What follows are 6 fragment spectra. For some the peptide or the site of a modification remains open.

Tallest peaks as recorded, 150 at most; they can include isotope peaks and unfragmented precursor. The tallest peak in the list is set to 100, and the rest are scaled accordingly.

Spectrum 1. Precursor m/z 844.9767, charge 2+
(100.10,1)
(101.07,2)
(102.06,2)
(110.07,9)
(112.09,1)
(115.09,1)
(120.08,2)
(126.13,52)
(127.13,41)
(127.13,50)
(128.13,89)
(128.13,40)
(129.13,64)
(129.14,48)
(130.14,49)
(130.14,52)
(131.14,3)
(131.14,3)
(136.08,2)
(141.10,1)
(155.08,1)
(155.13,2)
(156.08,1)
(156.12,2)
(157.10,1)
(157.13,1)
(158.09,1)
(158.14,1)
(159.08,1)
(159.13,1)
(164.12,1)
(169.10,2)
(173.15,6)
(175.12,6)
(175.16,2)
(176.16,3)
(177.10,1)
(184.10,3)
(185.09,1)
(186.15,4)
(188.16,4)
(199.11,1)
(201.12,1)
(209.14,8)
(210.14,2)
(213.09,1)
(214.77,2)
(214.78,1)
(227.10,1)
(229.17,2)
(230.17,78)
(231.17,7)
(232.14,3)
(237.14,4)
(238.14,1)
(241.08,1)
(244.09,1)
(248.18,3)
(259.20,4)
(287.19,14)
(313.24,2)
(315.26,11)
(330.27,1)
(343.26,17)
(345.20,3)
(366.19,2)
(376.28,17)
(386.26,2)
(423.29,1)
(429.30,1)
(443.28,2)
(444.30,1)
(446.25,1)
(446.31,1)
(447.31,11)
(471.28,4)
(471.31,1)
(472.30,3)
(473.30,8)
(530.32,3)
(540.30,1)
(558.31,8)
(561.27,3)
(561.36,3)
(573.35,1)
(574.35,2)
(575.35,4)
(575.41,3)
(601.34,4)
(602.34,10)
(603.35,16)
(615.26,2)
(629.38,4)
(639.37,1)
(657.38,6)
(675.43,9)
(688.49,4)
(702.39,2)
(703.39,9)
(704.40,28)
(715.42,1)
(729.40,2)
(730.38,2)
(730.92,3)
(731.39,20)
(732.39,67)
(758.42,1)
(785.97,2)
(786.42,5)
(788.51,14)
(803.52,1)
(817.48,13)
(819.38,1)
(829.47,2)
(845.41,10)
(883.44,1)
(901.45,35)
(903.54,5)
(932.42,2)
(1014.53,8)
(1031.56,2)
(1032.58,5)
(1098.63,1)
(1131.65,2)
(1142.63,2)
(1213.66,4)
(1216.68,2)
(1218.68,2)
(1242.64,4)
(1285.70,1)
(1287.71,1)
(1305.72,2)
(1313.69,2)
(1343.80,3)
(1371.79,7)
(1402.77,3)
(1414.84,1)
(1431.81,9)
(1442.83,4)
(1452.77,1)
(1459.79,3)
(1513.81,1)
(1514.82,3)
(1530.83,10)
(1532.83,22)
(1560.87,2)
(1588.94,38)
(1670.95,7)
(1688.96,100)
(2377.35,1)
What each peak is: 376.28 [y1] | 447.31 [y2] | 675.43 [y3] | 788.51 [y4] | 903.54 [y5] | 1032.58 [y6] | 1131.65 [y7] | 1218.68 [y8] | 1305.72 [y9] | 1402.77 [y10] | 287.19 [b1] | 471.28 [b3] | 558.31 [b4] | 657.38 [b5] | 786.42 [b6] | 901.45 [b7] | 1014.53 [b8] | 1242.64 [b9] | 1313.69 [b10] | 429.30 [y2-H2O] | 1287.71 [y9-H2O] | 540.30 [b4-H2O] | 639.37 [b5-H2O] | 883.44 [b7-H2O] | 259.20 [a1] | 443.28 [a3] | 530.32 [a4] | 629.38 [a5] | 758.42 [a6] | 1688.96 [prec] | 615.26 [PSSVED internal] | 102.06 [imm(E)] | 230.17 [whole tag] | 126.13 [reporter ion] | 127.13 [reporter ion] | 127.13 [reporter ion] | 128.13 [reporter ion] | 128.13 [reporter ion] | 129.13 [reporter ion] | 129.14 [reporter ion] | 130.14 [reporter ion] | 130.14 [reporter ion] | 131.14 [reporter ion] | 131.14 [reporter ion] | 231.17 [whole tag 13C]
Peptide matches:
1) (tmt)-GPSSVEDIK(succ)AK(tmt) (probable, 90%)
Modifications: a TMT 6/10/11-plex tag on the N-terminus, succinylation on K9 and a TMT 6/10/11-plex tag on K11
Mass error: -0.6 ppm
Cleavages seen: 10 of 10

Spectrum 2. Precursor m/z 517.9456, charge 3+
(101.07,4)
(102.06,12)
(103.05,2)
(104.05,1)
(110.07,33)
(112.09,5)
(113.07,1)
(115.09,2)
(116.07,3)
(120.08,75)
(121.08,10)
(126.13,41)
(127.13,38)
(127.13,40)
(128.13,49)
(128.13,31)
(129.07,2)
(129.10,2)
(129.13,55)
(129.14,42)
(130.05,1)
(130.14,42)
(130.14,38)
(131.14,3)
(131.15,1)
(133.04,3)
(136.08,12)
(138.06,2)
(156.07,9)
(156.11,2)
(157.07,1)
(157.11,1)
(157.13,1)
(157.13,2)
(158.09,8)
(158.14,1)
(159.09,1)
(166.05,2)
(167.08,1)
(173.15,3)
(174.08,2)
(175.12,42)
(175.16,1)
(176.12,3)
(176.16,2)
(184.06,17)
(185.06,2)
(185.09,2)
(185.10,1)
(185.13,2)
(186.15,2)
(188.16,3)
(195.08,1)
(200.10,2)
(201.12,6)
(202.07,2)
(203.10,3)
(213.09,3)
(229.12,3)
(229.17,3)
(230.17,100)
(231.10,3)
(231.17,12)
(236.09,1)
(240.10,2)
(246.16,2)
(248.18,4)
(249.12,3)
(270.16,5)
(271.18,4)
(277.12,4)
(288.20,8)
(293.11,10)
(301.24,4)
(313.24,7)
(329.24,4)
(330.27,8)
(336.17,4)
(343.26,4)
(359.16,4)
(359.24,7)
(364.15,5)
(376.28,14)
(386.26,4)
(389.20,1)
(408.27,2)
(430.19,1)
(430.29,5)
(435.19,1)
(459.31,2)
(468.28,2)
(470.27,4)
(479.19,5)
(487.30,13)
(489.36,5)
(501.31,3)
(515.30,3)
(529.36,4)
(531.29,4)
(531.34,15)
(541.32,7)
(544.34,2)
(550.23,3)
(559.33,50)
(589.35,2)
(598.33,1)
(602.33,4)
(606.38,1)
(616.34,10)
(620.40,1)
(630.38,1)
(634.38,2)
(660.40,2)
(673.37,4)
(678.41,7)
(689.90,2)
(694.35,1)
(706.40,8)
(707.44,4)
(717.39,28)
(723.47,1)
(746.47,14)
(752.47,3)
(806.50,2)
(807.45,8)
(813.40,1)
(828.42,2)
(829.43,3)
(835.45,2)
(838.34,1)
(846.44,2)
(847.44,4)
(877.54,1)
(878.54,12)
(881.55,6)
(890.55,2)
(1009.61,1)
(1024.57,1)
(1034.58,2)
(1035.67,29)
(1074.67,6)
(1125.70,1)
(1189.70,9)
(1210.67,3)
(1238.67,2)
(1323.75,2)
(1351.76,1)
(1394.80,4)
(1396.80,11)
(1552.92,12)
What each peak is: 175.12 [y1] | 288.20 [y2] | 359.24 [y3] | 487.30 [y4] | 616.34 [y5] | 717.39 [y6] | 846.44 [y7] | 559.33 [b2] | 706.40 [b3] | 835.45 [b4] | 157.11 [y1-H2O] | 158.09 [y1-NH3] | 271.18 [y2-NH3] | 470.27 [y4-NH3] | 598.33 [y5-H2O] | 828.42 [y7-H2O] | 541.32 [b2-H2O] | 531.34 [a2] | 678.41 [a3] | 807.45 [a4] | 359.16 [TEQ internal] | 430.19 [TEQA internal] | 101.07 [imm(Q)] | 102.06 [imm(E)] | 112.09 [imm(R-NH3)] | 120.08 [imm(F)] | 230.17 [whole tag] | 126.13 [reporter ion] | 127.13 [reporter ion] | 127.13 [reporter ion] | 128.13 [reporter ion] | 128.13 [reporter ion] | 129.13 [reporter ion] | 129.14 [reporter ion] | 130.14 [reporter ion] | 130.14 [reporter ion] | 131.14 [reporter ion] | 131.15 [reporter ion] | 121.08 [imm(F) 13C] | 176.12 [y1 13C] | 231.17 [whole tag 13C]
Peptide matches:
1) (tmt)-TK(succ)FETEQALR (probable, 90%)
Modifications: a TMT 6/10/11-plex tag on the N-terminus and succinylation on K2
Mass error: +0.4 ppm
Cleavages seen: 8 of 9

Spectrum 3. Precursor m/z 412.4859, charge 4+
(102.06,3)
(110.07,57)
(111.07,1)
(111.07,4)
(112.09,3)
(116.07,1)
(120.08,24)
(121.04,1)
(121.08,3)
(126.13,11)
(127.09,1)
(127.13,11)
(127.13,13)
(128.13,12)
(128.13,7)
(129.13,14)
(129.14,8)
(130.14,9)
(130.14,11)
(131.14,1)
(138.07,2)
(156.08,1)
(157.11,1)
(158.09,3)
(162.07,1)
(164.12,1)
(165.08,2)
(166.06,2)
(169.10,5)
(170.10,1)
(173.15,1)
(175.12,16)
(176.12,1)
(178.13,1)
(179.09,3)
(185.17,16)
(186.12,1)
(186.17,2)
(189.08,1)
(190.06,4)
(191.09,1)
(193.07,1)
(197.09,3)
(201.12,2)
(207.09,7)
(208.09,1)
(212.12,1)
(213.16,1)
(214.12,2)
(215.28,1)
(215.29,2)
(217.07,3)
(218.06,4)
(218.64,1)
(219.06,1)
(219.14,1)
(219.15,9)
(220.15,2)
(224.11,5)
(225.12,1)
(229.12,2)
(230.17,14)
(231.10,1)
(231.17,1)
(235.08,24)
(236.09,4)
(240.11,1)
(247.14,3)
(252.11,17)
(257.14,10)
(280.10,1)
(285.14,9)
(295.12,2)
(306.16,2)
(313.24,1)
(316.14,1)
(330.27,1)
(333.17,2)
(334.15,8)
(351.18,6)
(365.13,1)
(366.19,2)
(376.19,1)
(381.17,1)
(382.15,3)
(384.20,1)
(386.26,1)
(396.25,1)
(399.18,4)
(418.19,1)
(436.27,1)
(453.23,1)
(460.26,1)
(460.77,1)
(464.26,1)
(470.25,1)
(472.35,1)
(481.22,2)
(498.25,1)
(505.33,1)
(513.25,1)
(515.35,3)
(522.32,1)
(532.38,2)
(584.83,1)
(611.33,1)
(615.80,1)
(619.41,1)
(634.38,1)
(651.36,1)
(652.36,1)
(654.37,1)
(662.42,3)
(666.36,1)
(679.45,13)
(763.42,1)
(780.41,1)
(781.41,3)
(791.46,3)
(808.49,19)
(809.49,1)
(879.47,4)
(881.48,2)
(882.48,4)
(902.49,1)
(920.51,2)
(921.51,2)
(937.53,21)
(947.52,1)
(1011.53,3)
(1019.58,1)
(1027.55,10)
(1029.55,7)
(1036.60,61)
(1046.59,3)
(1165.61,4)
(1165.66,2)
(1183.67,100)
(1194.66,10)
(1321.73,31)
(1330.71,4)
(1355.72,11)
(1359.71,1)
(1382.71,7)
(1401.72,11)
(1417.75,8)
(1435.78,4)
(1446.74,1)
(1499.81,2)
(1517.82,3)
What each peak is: 175.12 [y1] | 532.38 [y2] | 679.45 [y3] | 808.49 [y4] | 937.53 [y5] | 1036.60 [y6] | 1183.67 [y7] | 213.16 [b2] | 464.26 [b4] | 611.33 [b5] | 157.11 [y1-H2O] | 158.09 [y1-NH3] | 515.35 [y2-NH3] | 662.42 [y3-NH3] | 791.46 [y4-NH3] | 920.51 [y5-NH3] | 460.26 [y5-H2O++] | 1019.58 [y6-NH3] | 1165.66 [y7-H2O] | 1417.75 [y9-NH3] | 185.17 [a2] | 436.27 [a4] | 186.12 [VN-CO internal] | 201.12 [VE-CO internal] | 214.12 [VN internal] | 219.15 [FV-CO internal] | 224.11 [NH-CO internal] | 229.12 [VE internal] | 247.14 [FV internal] | 252.11 [NH internal] | 257.14 [HF-CO internal] | 285.14 [HF internal] | 351.18 [VNH internal] | 376.19 [FVE internal] | 384.20 [HFV internal] | 399.18 [NHF internal] | 498.25 [VNHF internal] | 505.33 [FK(tmt) internal] | 513.25 [HFVE internal] | 634.38 [EFK(tmt) internal] | 763.42 [EEFK(tmt) internal] | 102.06 [imm(E)] | 110.07 [imm(H)] | 112.09 [imm(R-NH3)] | 120.08 [imm(F)] | 230.17 [whole tag] | 126.13 [reporter ion] | 127.13 [reporter ion] | 127.13 [reporter ion] | 128.13 [reporter ion] | 128.13 [reporter ion] | 129.13 [reporter ion] | 129.14 [reporter ion] | 130.14 [reporter ion] | 130.14 [reporter ion] | 131.14 [reporter ion] | 111.07 [imm(H) 13C] | 121.08 [imm(F) 13C] | 176.12 [y1 13C] | 186.17 [a2 13C] | 220.15 [FV-CO internal 13C] | 225.12 [NH-CO internal 13C] | 231.17 [whole tag 13C] | 460.77 [y5-H2O++ 13C] | 809.49 [y4 13C] | 921.51 [y5-NH3 13C]
Peptide matches:
1) LVNHFVEEFK(tmt)R (secure, 99%)
Modifications: a TMT 6/10/11-plex tag on K10
Mass error: +0.1 ppm
Cleavages seen: 8 of 10

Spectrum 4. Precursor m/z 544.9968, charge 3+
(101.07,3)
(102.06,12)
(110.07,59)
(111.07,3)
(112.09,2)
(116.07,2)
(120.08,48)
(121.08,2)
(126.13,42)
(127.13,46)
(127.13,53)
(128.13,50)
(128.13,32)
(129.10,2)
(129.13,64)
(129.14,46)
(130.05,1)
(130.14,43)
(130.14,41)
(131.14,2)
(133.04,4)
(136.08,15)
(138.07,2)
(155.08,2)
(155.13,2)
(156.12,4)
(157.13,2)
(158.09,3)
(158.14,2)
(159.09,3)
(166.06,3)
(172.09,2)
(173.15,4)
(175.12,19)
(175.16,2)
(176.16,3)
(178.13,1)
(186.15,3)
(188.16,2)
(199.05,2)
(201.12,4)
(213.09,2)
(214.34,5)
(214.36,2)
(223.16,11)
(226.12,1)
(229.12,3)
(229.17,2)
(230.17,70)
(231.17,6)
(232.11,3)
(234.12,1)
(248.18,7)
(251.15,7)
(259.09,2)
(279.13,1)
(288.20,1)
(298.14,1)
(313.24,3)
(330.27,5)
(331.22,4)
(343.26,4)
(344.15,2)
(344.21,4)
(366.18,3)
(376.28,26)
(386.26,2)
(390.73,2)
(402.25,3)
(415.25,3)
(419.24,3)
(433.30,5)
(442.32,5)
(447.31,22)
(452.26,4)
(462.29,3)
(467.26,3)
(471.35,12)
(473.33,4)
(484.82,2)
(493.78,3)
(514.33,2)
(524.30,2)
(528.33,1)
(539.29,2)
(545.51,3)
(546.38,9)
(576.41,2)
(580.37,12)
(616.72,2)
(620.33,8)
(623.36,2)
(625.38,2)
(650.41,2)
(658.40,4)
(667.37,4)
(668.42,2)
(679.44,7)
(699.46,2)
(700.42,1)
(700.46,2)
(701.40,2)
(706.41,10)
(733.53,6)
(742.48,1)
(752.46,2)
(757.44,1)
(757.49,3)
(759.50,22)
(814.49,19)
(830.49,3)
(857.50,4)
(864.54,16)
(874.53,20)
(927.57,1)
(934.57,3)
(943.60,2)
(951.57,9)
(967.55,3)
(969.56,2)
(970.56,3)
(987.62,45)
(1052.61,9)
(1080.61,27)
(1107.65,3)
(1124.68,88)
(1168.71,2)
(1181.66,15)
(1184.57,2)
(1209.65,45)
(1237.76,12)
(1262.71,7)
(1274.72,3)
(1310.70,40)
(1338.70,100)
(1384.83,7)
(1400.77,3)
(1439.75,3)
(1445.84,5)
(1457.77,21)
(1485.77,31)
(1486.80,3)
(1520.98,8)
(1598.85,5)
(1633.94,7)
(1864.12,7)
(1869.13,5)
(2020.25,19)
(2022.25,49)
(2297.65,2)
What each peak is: 376.28 [y1] | 447.31 [y2] | 706.41 [y4] | 471.35 [b2] | 699.46 [b4] | 814.49 [b5] | 927.57 [b6] | 330.27 [a1] | 133.04 [imm(C(cam))] | 230.17 [whole tag] | 126.13 [reporter ion] | 127.13 [reporter ion] | 127.13 [reporter ion] | 128.13 [reporter ion] | 128.13 [reporter ion] | 129.13 [reporter ion] | 129.14 [reporter ion] | 130.14 [reporter ion] | 130.14 [reporter ion] | 131.14 [reporter ion] | 231.17 [whole tag 13C]
Peptide matches:
1) K(tmt)ILDDIC(cam)VAK(tmt) (uncertain, 60%)

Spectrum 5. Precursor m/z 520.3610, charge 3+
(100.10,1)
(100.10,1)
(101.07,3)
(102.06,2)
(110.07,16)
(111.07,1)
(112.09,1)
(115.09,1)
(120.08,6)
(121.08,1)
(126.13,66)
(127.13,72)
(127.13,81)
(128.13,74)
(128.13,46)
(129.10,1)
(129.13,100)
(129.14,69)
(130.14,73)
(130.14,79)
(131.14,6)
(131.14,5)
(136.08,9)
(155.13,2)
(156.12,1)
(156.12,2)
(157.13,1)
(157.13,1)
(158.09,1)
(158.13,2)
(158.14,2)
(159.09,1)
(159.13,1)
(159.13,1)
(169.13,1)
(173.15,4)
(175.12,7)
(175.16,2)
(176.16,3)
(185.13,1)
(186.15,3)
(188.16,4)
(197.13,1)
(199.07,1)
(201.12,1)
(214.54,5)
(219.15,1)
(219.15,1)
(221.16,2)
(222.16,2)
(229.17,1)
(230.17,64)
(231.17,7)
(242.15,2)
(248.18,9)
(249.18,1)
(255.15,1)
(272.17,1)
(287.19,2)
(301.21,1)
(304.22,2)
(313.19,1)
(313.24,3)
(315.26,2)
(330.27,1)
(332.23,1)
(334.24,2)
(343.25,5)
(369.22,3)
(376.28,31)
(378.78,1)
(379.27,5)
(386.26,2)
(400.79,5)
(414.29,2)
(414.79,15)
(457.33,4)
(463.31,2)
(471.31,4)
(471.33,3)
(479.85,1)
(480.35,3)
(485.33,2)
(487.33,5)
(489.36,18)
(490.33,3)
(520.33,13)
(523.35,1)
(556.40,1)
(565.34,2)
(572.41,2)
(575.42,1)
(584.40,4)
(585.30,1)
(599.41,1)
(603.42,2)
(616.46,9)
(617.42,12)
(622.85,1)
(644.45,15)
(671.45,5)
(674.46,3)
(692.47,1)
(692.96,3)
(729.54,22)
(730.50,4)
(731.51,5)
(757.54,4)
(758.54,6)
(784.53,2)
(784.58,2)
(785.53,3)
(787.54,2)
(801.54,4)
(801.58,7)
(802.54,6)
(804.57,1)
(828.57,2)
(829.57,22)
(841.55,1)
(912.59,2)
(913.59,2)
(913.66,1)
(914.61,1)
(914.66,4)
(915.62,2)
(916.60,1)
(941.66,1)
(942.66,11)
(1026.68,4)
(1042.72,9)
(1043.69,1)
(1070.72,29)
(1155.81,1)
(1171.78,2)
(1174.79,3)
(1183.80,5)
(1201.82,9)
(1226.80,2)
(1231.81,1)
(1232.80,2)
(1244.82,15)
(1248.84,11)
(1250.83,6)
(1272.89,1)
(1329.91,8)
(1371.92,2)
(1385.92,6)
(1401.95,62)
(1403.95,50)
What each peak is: 376.28 [y1] | 489.36 [y2] | 617.42 [y3] | 730.50 [y4] | 801.54 [y5] | 287.19 [b1] | 644.45 [b2] | 757.54 [b3] | 379.27 [b3++] | 828.57 [b4] | 414.79 [b4++] | 941.66 [b5] | 471.33 [b5++] | 599.41 [y3-H2O] | 616.46 [a2] | 729.54 [a3] | 913.66 [a5] | 313.19 [ALQ internal] | 101.07 [imm(Q)] | 230.17 [whole tag] | 126.13 [reporter ion] | 127.13 [reporter ion] | 127.13 [reporter ion] | 128.13 [reporter ion] | 128.13 [reporter ion] | 129.13 [reporter ion] | 129.14 [reporter ion] | 130.14 [reporter ion] | 130.14 [reporter ion] | 131.14 [reporter ion] | 131.14 [reporter ion] | 231.17 [whole tag 13C] | 731.51 [y4 13C] | 758.54 [b3 13C] | 802.54 [y5 13C] | 829.57 [b4 13C] | 914.66 [a5 13C] | 942.66 [b5 13C]
Peptide matches:
1) (tmt)-GK(tmt)IALQLK(tmt) picked at isotope +1 (secure, 99%)
Modifications: a TMT 6/10/11-plex tag on the N-terminus, a TMT 6/10/11-plex tag on K2 and a TMT 6/10/11-plex tag on K8
Cleavages seen: 7 of 7

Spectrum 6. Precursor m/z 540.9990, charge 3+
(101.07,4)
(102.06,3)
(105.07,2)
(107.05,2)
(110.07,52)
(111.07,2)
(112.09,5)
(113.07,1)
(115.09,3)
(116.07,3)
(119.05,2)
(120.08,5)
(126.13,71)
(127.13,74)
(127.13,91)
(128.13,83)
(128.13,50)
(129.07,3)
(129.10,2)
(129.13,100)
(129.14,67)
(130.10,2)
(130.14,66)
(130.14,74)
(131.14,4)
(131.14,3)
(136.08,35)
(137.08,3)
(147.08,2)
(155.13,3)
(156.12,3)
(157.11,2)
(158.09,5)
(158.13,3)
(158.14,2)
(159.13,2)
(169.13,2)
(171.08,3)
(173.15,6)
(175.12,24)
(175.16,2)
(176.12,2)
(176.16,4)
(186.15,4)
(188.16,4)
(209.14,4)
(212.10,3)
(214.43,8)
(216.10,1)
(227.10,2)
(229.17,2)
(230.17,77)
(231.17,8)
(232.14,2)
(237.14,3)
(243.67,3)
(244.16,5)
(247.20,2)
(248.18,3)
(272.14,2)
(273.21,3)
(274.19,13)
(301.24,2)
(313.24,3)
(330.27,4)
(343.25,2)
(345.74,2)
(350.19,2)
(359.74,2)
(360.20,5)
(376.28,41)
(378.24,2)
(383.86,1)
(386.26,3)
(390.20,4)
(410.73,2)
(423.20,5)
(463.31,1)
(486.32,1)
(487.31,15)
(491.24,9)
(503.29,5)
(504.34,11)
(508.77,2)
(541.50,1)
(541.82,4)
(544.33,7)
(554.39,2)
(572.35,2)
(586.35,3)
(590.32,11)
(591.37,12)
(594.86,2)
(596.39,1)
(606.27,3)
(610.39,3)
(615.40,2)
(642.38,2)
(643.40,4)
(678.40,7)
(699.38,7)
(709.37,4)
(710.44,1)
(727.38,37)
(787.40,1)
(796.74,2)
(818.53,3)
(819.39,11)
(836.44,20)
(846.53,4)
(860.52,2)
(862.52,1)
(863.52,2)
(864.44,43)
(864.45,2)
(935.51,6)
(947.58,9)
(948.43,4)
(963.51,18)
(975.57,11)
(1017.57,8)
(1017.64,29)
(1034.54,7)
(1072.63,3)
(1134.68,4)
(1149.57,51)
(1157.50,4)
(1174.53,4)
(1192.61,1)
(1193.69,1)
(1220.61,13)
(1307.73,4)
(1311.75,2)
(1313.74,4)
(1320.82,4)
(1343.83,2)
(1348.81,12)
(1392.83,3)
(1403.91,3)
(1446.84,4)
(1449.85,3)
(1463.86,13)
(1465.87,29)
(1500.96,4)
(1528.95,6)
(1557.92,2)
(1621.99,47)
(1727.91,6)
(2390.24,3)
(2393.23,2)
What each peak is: 175.12 [y1] | 274.19 [y2] | 1134.68 [y8] | 487.31 [b2] | 244.16 [b2++] | 544.33 [b3] | 643.40 [b4] | 157.11 [y1-H2O] | 158.09 [y1-NH3] | 330.27 [a1] | 615.40 [a4] | 102.06 [imm(E)] | 112.09 [imm(R-NH3)] | 120.08 [imm(F)] | 230.17 [whole tag] | 126.13 [reporter ion] | 127.13 [reporter ion] | 127.13 [reporter ion] | 128.13 [reporter ion] | 128.13 [reporter ion] | 129.13 [reporter ion] | 129.14 [reporter ion] | 130.14 [reporter ion] | 130.14 [reporter ion] | 131.14 [reporter ion] | 131.14 [reporter ion] | 176.12 [y1 13C] | 231.17 [whole tag 13C]
Peptide matches:
1) K(tmt)EGVFAK(tmt)EVR (uncertain, 45%)

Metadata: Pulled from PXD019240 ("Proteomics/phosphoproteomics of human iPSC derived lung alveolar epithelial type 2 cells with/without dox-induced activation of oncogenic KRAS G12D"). In terms of species, the sample is from Homo sapiens. The proteins had been digested by trypsin. Data were collected on Q Exactive HF-X. Charge deconvolution was applied to those fragments whose charge was readable.